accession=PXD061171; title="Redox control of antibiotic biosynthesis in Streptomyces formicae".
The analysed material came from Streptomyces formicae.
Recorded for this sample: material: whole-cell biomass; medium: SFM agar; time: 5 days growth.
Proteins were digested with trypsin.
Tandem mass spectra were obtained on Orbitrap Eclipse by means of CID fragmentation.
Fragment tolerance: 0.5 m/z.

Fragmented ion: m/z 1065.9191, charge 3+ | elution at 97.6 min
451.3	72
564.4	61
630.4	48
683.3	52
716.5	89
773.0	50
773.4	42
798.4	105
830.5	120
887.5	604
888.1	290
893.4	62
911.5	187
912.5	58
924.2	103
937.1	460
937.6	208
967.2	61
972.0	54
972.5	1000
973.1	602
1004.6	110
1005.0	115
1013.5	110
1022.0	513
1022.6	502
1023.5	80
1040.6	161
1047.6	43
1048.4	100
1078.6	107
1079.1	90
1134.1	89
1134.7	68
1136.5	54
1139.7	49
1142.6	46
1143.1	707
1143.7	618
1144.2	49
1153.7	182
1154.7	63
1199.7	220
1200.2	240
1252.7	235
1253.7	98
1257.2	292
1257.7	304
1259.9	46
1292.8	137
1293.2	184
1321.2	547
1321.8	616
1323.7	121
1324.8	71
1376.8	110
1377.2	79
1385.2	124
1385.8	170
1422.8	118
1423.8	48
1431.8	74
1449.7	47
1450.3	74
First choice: ALLEQGADIEIVAVNDLGDTATTAHLLK[TMTpro]
Match confidence: 99%
Other possibilities: none close
Chemical formula: C134[13C]7H236N34[15N]2O47 | Precursor mass error: -0.1 ppm | Bond coverage: 19 of 27 | Order not fixed by the main ion series: A1-L2, G18-D19, T20-L26
Marked peaks: 451.3 (y1), 564.4 (y2), 1259.9 (y9), 630.4 (y9(2+)), 1431.8 (y11), 716.5 (y11(2+)), 773.0 (y12(2+)), 830.5 (y13(2+)), 887.5 (y14(2+)), 937.1 (y15(2+)), 972.5 (y16(2+)), 1022.0 (y17(2+)), 1078.6 (y18(2+)), 1143.1 (y19(2+)), 1200.2 (y20(2+)), 1257.7 (y21(2+)), 1292.8 (y22(2+)), 1321.2 (y23(2+)), 1385.2 (y24(2+)), 924.2 (y24(3+)), 1449.7 (y25(2+)), 1005.0 (y26(3+)), 683.3 (b7), 798.4 (b8), 911.5 (b9), 1040.6 (b10), 1153.7 (b11), 1252.7 (b12), 1323.7 (b13), 1422.8 (b14), 893.4 (b9-H2O), 912.5 (b9 13C), 1154.7 (b11 13C), 1253.7 (b12 13C), 1324.8 (b13 13C), 1423.8 (b14 13C)